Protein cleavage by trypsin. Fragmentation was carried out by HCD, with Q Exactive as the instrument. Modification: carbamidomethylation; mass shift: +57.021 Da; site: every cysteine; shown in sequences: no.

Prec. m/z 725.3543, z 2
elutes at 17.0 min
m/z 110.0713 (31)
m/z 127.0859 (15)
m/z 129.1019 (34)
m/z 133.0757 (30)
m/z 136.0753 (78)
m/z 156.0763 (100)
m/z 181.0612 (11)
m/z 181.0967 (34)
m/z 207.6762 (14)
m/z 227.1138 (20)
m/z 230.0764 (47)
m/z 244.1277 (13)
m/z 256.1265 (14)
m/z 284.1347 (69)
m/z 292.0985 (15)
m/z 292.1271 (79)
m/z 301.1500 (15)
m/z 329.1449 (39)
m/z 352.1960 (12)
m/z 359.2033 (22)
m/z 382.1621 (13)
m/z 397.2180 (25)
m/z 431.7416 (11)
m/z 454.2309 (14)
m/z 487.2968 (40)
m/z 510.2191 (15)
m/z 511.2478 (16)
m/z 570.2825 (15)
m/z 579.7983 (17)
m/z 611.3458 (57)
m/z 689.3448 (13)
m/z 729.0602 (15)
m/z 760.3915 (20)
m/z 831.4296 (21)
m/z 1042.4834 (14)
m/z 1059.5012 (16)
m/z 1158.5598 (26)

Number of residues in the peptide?
Residues: 13.

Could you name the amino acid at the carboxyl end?
Arginine, written R.

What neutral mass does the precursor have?
1448.694 Da, where the mass equals 2 times (m/z − 1.00728).

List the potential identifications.
YQVNNAASDKPSR
Match confidence: firm
Runners-up: none in contention

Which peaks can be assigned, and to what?
359.2033 (y3) | 487.2968 (y4) | 689.3448 (y6) | 760.3915 (y7) | 831.4296 (y8) | 1059.5012 (y10) | 579.7983 (y11(2+)) | 292.1271 (b2) | 1042.4834 (y10-17) | 136.0753 (Imm-Y)

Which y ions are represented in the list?
y3, y4, y6, y7, y8, y10 and y11.

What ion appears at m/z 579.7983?
What appears at m/z 579.7983 is y11(2+), namely the last 11 residues (VNNAASDKPSR), charge 2+.

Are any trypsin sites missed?
Missed cleavages: none.